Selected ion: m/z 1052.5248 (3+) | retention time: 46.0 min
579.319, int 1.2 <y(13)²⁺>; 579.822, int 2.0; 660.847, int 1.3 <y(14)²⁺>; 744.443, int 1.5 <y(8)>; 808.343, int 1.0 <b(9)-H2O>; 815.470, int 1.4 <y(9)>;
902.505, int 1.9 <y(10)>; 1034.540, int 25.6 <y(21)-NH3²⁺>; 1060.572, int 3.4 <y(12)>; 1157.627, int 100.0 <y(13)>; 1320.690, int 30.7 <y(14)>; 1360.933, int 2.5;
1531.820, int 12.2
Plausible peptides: {"SSATSYTGASASQLAQNPIYPGTSATGVAAVAR": "60%", "something else": "40%"}

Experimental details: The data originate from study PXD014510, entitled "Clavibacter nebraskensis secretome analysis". Biological source: Clavibacter nebraskensis NCPPB 2581. Secretomes of a highly aggressive and a weakly aggressive Clavibacter nebraskensis strain were compared after growth in host (corn) and non-host (tomato) xylem sap. The design crosses two strains with two xylem sap media, with biological replicates, analysed by bottom-up proteomics. The enzyme used for digestion was trypsin. The mass spectrometer was Q Exactive.